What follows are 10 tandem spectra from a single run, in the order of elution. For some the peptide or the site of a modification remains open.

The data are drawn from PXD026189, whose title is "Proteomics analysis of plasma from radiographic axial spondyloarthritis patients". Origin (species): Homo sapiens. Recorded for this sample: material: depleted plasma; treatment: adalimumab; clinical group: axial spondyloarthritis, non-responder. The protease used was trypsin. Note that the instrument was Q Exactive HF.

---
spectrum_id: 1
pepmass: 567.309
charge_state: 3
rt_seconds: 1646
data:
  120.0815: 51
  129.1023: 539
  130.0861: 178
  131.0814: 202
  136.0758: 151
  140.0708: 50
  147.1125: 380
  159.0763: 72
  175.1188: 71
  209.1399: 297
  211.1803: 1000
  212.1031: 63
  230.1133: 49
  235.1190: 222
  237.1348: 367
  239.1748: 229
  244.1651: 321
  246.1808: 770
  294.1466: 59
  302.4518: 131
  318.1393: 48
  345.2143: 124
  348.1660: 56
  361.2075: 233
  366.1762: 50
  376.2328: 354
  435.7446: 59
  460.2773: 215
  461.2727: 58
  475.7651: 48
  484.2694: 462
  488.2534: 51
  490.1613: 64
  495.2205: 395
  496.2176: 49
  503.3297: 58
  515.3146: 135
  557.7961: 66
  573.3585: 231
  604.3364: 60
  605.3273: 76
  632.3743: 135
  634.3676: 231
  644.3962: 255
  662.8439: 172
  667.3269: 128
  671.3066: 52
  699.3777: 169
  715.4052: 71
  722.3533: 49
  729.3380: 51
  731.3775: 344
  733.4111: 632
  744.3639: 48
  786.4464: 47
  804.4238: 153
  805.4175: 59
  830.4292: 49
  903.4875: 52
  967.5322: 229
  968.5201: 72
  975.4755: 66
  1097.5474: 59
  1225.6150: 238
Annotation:
147.1125 y1+
503.3297 y4+
632.3743 y5+
733.4111 y6+
435.7446 y7++
967.5322 y8+
484.2694 y8++
1225.6150 y10+
662.8439 y11++
731.3775 y12++
239.1748 b2+
376.2328 b3+
604.3364 b5+
830.4292 b7+
129.1023 y1-H2O+
130.0861 y1-NH3+
715.4052 y6-H2O+
211.1803 a2+
209.1399 internal VH-CO
235.1190 internal PH
237.1348 internal VH
348.1660 internal HVE-H2O
366.1762 internal HVE
495.2205 internal HVEE
Peptide call: [Delta:H(2)C(2)]-LVHVEEPHTETVRK - 85%

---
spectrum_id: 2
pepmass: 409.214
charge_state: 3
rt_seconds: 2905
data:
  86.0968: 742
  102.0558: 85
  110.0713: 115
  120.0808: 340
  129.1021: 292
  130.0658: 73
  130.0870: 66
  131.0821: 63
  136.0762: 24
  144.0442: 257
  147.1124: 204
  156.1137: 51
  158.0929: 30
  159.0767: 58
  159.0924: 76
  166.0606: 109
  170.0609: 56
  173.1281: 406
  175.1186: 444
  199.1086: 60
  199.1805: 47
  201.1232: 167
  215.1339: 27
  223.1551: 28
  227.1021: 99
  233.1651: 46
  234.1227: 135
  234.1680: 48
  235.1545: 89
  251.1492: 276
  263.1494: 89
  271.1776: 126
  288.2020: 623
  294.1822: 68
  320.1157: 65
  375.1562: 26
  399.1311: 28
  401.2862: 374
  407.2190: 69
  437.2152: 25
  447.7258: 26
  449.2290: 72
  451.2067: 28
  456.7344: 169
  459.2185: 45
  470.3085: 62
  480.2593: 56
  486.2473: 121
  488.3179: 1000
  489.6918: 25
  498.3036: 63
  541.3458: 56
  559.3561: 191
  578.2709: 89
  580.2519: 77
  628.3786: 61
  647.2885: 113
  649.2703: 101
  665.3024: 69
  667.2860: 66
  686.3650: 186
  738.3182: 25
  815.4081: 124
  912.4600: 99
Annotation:
175.1186 y1+
288.2020 y2+
401.2862 y3+
488.3179 y4+
559.3561 y5+
580.2519 b4+
738.3182 b6+
158.0929 y1-NH3+
271.1776 y2-NH3+
470.3085 y4-H2O+
541.3458 y5-H2O+
628.3786 y6-H2O+
649.2703 b5-H2O+
199.1805 a2+
131.0821 internal SA-CO
159.0767 internal SA
173.1281 internal SL-CO
201.1232 internal SL
86.0968 immonium L/I
159.0924 immonium W
Peptide call: ILWESASLLR plus a calcium ion in place of two protons (+37.947 Da), site not determined - 90%

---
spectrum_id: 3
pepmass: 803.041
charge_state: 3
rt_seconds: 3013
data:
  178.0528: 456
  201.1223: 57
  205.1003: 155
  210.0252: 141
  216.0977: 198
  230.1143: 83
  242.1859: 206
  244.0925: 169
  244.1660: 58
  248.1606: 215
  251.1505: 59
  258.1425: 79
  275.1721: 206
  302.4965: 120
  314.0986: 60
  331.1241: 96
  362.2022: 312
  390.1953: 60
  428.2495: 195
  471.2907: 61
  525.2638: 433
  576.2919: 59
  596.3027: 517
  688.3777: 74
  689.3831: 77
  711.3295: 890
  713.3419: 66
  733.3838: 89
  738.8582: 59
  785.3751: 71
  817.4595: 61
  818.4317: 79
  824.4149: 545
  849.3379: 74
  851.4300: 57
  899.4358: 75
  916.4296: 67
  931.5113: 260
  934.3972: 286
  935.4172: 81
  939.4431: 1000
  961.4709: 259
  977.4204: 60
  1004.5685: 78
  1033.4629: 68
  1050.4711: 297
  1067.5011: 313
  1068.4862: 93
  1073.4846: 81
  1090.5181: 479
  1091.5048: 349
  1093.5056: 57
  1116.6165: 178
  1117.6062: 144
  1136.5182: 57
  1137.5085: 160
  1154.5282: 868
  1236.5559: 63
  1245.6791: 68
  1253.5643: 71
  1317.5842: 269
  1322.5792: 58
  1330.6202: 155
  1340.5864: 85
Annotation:
248.1606 y2+
362.2022 y3+
525.2638 y4+
596.3027 y5+
711.3295 y6+
824.4149 y7+
939.4431 y8+
1067.5011 y9+
1154.5282 y10+
1317.5842 y11+
242.1859 b2+
471.2907 b4+
733.3838 b6+
961.4709 b8+
1090.5181 b9+
1253.5643 b10+
1340.5864 b11+
1050.4711 y9-NH3+
1136.5182 y10-H2O+
1137.5085 y10-NH3+
1073.4846 b9-NH3+
1236.5559 b10-NH3+
1322.5792 b11-H2O+
216.0977 internal SQ
230.1143 internal TQ
244.0925 internal NE
331.1241 internal SQD
Peptide call: LKTQFN[Deamidated]NNEYSQDLDAYNTK - 80% / LKTQ[Deamidated]FNNNEYSQDLDAYNTK - 5% / LKTQFNN[Deamidated]NEYSQDLDAYNTK - 5%

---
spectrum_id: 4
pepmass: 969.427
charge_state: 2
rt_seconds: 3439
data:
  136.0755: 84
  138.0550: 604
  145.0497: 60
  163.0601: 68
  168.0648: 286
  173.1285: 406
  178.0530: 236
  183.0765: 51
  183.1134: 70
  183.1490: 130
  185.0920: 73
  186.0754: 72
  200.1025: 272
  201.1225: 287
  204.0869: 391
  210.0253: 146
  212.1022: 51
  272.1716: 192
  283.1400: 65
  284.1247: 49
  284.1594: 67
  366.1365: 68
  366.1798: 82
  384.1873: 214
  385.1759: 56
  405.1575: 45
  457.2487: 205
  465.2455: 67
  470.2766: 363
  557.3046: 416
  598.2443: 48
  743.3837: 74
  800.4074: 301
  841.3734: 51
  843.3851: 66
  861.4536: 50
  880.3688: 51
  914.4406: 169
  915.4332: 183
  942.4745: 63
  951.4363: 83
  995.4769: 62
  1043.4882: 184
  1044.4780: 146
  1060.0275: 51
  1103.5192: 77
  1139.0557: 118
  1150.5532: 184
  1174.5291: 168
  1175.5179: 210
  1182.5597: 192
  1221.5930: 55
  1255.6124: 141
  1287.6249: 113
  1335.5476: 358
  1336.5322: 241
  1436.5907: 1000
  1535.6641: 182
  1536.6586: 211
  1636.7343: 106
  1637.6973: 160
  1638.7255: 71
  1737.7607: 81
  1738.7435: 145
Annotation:
272.1716 y2+
470.2766 y4+
557.3046 y5+
743.3837 y6+
800.4074 y7+
915.4332 y8+
1044.4780 y9+
1175.5179 y10+
1335.5476 y11+
1436.5907 y12+
1535.6641 y13+
1737.7607 y15+
200.1025 b2+
183.0765 b2-NH3+
283.1400 b3-H2O+
284.1247 b3-NH3+
384.1873 b4-H2O+
385.1759 b4-NH3+
173.1285 internal TV-CO
183.1134 internal TV-H2O
185.0920 internal SP
201.1225 internal TV
1536.6586 y13+ iso1
Peptide call: AQTTVTC[Carbamidomethyl]MEN[Deamidated]GWSPTPR with an M+1 precursor - 90%

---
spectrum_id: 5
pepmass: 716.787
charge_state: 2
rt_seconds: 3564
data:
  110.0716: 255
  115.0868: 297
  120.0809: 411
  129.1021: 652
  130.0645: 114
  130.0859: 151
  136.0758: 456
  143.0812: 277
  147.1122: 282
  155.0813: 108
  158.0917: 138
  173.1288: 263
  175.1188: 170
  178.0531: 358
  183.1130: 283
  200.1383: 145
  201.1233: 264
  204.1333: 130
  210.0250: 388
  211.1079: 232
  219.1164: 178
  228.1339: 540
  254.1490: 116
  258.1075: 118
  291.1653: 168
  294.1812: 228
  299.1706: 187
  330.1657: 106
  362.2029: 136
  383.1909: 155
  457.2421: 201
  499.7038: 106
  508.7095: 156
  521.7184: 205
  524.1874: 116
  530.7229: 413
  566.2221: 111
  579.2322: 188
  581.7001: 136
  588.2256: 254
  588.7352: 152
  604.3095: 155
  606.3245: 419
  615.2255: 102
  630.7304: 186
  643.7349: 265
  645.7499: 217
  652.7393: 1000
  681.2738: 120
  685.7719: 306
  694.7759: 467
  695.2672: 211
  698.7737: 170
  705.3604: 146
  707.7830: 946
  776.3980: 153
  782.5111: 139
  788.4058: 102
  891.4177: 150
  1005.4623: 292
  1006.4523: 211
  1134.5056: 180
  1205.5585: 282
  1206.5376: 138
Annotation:
147.1122 y1+
204.1333 y2+
291.1653 y3+
362.2029 y4+
606.3245 y6+
645.7499 y11++
681.2738 y12++
143.0812 b2+
258.1075 b3+
129.1021 y1-H2O+
130.0859 y1-NH3+
1005.4623 y9-NH3+
579.2322 y10-H2O++
115.0868 a2+
707.7830 precursor-H2O++
120.0809 immonium F
Peptide call: AADDTWEPFASGK and a calcium ion in place of two protons (+37.947 Da), position not fixed by the fragments - 90%

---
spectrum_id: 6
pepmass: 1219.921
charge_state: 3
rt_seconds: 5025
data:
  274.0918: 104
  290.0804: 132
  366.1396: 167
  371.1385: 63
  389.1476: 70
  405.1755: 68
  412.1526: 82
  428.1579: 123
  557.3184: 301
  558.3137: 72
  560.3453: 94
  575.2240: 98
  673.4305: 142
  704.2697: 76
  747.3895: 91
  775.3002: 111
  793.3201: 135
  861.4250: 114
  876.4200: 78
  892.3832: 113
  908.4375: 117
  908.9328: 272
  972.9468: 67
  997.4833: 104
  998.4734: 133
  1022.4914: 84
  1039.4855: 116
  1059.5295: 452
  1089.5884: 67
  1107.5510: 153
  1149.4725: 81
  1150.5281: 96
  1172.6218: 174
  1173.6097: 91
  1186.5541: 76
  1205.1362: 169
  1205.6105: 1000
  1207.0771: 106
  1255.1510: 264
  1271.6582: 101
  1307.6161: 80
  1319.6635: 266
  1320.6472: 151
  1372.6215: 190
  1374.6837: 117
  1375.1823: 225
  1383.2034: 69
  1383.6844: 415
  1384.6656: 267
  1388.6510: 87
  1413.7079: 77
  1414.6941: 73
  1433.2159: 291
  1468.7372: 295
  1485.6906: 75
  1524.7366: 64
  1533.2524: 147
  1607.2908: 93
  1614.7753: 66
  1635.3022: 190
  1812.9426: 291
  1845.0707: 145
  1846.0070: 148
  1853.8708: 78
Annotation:
557.3184 y4+
997.4833 y7+
1388.6510 y10+
908.4375 y15++
972.9468 y16++
1022.4914 y17++
1107.5510 y19++
1205.6105 y21++
1255.1510 y22++
1319.6635 y23++
1383.6844 y24++
1433.2159 y25++
1468.7372 y26++
1533.2524 y27++
1635.3022 y29++
290.0804 b2+
389.1476 b3+
793.3201 b7+
892.3832 b8+
1149.4725 b10+
1614.7753 b15+
1374.6837 y24-H2O++
1375.1823 y24-NH3++
1524.7366 y27-NH3++
371.1385 b3-H2O+
428.1579 b4-H2O+
575.2240 b5-H2O+
704.2697 b6-H2O+
775.3002 b7-H2O+
405.1755 internal GFEA
Peptide call: EC[Carbamidomethyl]VGFEAVQEVPVGLVQ[Deamidated]PASATLYDYYNPERR - 70% / EC[Carbamidomethyl]VGFEAVQEVPVGLVQPASATLYDYYN[Deamidated]PERR - 15%

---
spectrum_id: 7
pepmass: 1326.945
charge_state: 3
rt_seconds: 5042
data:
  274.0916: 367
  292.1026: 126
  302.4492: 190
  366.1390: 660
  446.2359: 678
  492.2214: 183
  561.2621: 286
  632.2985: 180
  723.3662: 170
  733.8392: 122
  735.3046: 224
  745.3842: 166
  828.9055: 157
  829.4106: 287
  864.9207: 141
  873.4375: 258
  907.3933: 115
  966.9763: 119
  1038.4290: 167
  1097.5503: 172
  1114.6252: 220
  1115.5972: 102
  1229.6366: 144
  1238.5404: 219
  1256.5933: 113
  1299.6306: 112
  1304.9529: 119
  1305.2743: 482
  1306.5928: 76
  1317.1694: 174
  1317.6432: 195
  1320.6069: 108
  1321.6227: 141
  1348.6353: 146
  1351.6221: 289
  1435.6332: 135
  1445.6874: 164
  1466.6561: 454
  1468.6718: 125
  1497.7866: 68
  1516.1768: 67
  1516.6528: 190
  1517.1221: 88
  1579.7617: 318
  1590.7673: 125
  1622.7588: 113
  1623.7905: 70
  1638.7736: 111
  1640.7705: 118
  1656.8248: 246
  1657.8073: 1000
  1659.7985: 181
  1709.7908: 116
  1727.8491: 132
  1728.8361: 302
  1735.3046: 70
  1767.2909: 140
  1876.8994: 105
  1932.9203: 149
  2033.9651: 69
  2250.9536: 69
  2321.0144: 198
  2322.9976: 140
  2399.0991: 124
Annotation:
446.2359 y4+
561.2621 y5+
632.2985 y6+
745.3842 y7+
873.4375 y8+
1114.6252 y10+
1229.6366 y11+
723.3662 y13++
1657.8073 y15+
829.4106 y15++
1728.8361 y16+
864.9207 y16++
1932.9203 y18+
966.9763 y18++
2033.9651 y19+
2399.0991 y22+
1256.5933 y23++
492.2214 b4+
735.3046 b6+
907.3933 b8+
1038.4290 b9+
1238.5404 b11+
1351.6221 b12+
1466.6561 b13+
733.8392 b13++
1579.7617 b14+
2321.0144 b21+
1640.7705 y15-NH3+
1735.3046 y32-NH3++
1305.2743 precursor-CH4SO+++
1320.6069 precursor-H2O+++
Peptide call: YRGDQDATMSILDISM[Oxidation]MTGFAPDTDDLKQLAN[Deamidated]GVDR with an M+1 precursor - 90%

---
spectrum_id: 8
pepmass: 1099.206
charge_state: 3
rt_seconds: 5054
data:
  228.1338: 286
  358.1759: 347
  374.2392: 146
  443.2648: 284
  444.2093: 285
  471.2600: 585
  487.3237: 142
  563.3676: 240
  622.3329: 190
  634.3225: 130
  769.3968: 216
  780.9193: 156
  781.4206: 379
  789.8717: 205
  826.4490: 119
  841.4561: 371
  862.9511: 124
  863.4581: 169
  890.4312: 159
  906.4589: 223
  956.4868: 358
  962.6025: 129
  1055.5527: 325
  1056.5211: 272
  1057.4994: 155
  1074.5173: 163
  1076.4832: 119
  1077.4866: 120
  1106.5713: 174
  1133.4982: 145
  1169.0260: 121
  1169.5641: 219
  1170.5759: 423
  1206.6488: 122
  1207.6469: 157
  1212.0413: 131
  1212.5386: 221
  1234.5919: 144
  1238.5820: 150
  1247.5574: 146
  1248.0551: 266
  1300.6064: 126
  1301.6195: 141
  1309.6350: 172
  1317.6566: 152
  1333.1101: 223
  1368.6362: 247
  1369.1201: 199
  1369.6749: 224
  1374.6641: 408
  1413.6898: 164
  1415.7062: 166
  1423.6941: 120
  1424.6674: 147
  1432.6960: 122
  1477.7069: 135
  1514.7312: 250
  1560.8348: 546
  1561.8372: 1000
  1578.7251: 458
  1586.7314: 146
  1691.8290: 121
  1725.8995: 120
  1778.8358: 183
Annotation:
563.3676 y4+
841.4561 y6+
956.4868 y7+
1055.5527 y8+
1170.5759 y9+
1317.6566 y10+
1374.6641 y11+
1578.7251 y13+
789.8717 y13++
1691.8290 y14+
1778.8358 y15+
471.2600 b4+
826.4490 b7+
1169.5641 b10+
1369.6749 b12+
1300.6064 y10-NH3+
1514.7312 y13-CH4SO+
1238.5820 b11-H2O+
443.2648 a4+
1301.6195 y10-NH3+ iso1
Peptide call: NVKENIQDN[Deamidated]ISLFSLGM[Oxidation]GFDVDYDFLKR with an M+1 precursor - 65% / NVKEN[Deamidated]IQDNISLFSLGM[Oxidation]GFDVDYDFLKR with an M+1 precursor - 10% / NVKEN[Deamidated]IQ[Deamidated]DNISLFSLGM[Oxidation]GFDVDYDFLKR - 10%

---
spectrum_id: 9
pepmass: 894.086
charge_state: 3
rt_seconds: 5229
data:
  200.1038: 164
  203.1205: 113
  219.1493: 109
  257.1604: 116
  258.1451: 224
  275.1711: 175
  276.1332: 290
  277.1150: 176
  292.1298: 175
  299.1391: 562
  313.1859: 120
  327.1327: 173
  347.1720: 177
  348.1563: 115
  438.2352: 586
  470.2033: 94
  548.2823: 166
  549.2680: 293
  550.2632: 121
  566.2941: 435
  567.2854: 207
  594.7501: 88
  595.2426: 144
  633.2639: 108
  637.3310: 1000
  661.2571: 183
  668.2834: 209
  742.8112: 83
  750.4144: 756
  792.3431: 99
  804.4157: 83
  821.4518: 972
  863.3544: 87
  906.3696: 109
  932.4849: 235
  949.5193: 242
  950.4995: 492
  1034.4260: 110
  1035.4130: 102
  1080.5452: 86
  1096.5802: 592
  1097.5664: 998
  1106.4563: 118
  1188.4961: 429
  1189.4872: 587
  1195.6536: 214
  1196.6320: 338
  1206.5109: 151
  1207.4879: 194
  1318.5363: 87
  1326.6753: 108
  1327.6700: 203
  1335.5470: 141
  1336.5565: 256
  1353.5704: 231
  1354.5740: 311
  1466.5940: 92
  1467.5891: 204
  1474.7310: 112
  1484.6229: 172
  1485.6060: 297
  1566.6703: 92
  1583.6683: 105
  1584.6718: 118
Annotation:
275.1711 y2+
438.2352 y3+
566.2941 y4+
637.3310 y5+
750.4144 y6+
821.4518 y7+
950.4995 y8+
1097.5664 y9+
1196.6320 y10+
1327.6700 y11+
1474.7310 y12+
327.1327 b2+
661.2571 b6+
906.3696 b9+
1034.4260 b10+
1206.5109 b12+
1353.5704 b13+
1484.6229 b14+
1583.6683 b15+
257.1604 y2-H2O+
258.1451 y2-NH3+
548.2823 y4-H2O+
549.2680 y4-NH3+
804.4157 y7-NH3+
1080.5452 y9-NH3+
1188.4961 b12-H2O+
1189.4872 b12-NH3+
1335.5470 b13-H2O+
1336.5565 b13-NH3+
1466.5940 b14-H2O+
1467.5891 b14-NH3+
1566.6703 b15-NH3+
299.1391 a2+
633.2639 a6+
200.1038 internal QA
292.1298 internal QY
313.1859 internal LAQ
348.1563 internal FQ[Deamidated]A
1354.5740 b13+ iso1
1584.6718 b15+ iso1
Peptide call: YYGGGYGSTQATFMVFQ[Deamidated]ALAQYQK - 95%

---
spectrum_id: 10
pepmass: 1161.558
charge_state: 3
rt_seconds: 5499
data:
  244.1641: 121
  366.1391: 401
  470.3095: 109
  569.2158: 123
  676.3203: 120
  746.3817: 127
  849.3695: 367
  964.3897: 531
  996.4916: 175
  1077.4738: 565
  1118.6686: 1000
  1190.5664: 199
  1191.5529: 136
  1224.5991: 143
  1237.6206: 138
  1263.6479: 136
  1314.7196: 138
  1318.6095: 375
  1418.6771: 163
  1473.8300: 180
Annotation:
849.3695 y7+
964.3897 y8+
1077.4738 y9+
1190.5664 y10+
1318.6095 y11+
746.3817 b8+
Peptide call: SFAAGIQALGGTN[Deamidated]INDAM[Oxidation]LMAVQLLDSSNQEER with an M+1 precursor - 50% / SFAAGIQ[Deamidated]ALGGTNINDAM[Oxidation]LMAVQLLDSSNQEER with an M+1 precursor - 5%